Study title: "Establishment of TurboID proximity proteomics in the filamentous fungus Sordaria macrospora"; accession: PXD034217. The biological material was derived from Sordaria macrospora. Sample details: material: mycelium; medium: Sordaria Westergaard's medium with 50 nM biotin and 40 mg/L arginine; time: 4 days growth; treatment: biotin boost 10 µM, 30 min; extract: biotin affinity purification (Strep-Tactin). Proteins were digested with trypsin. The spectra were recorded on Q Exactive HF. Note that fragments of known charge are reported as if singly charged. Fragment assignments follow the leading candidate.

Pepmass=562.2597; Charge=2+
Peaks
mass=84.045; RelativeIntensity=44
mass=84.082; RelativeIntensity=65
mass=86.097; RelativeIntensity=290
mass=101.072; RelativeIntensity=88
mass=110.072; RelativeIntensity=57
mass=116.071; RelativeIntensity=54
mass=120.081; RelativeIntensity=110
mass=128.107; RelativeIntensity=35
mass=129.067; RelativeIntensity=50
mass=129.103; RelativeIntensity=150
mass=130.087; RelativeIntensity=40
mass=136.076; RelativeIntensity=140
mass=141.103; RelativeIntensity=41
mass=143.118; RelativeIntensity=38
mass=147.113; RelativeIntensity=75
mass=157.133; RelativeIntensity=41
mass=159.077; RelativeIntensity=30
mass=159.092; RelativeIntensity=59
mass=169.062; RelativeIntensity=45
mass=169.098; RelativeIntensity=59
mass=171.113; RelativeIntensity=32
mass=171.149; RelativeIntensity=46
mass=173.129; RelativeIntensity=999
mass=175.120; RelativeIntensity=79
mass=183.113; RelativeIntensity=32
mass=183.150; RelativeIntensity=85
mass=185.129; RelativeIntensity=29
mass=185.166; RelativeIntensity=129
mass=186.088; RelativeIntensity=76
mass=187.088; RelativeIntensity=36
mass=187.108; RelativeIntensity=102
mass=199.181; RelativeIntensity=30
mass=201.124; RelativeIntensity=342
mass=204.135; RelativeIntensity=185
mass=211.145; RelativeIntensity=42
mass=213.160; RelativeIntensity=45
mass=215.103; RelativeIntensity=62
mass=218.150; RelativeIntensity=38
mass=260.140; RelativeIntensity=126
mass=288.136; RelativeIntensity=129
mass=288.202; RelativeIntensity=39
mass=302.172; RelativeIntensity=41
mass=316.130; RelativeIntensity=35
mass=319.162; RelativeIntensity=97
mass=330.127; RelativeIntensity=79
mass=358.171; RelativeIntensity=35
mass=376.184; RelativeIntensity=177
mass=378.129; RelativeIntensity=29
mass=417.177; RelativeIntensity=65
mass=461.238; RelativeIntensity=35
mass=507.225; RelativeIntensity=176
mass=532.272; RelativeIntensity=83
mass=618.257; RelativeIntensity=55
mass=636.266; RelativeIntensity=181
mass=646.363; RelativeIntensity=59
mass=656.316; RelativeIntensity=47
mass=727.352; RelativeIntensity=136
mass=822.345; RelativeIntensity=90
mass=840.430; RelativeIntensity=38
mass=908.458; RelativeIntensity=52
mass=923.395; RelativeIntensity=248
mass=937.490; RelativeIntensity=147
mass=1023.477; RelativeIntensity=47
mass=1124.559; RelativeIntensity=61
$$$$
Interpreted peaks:
mz,ion
147.11,y1
204.14,y2
319.16,y3
376.18,y4
507.23,y5
636.27,y6
822.35,y7
923.40,y8
201.12,b2
302.17,b3
129.10,y1-18
130.09,y1-17
187.11,y2-17
358.17,y4-18
618.26,y6-18
183.11,b2-18
173.13,a2
260.14,int. TW-28
288.14,int. TW
316.13,int. WE
417.18,int. TWE
84.05,immonium E-18
84.08,immonium K-17
159.09,immonium W
Peptide call: TVTWEMGN[Deamidated]GK (prob. 99%)
Monoisotopic mass: 1122.5016 Da
Mass error: +2.9 ppm
Bond coverage: 8 of 9
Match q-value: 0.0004
Measured neutral mass: 1122.505 Da